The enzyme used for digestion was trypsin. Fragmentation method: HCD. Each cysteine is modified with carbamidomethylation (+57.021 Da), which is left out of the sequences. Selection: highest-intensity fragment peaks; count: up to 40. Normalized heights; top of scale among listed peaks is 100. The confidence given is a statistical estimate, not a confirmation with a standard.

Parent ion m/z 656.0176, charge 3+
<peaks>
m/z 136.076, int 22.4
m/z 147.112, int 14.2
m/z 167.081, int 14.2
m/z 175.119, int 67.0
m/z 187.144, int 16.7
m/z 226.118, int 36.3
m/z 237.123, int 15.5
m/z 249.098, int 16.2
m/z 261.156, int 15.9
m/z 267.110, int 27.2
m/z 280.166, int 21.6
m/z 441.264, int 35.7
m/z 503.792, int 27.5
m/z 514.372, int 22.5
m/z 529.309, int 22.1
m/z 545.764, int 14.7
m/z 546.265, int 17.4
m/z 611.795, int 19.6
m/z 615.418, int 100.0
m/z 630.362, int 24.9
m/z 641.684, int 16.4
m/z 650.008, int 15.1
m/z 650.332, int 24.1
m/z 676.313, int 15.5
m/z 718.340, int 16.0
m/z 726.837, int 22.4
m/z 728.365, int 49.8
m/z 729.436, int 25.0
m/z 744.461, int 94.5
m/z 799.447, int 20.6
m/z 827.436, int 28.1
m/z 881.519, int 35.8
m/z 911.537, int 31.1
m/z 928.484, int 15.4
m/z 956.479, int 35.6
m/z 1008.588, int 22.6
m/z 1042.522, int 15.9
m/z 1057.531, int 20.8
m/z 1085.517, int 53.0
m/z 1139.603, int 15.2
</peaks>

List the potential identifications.
[+43.0058]-TLREQGVEEHETLLLR
Assignment confidence: 99%

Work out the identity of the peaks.
y1 175.119; internal EH-18 249.098; internal EH 267.110; y7^2 441.264; y4 514.372; b10^2 611.795; y5 615.418; parent-18^3 650.008; b11^2 676.313; b12^2 726.837; b6 728.365; y6 744.461; a7 799.447; b7 827.436; y7 881.519; a8 928.484; b8 956.479; a9 1057.531; b9 1085.517; y9 1139.603

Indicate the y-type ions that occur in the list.
y1, y4, y5, y6, y7 and y9.

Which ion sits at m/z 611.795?
m/z: 611.795 | Ion: b10^2 | Description: the first 10 residues (TLREQGVEEH), charge 2+

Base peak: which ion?
The peak at m/z 615.418 comes from y5, that is, the last 5 residues (TLLLR), charge 1+.

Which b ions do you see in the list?
b6, b7, b8, b9, b10, b11 and b12.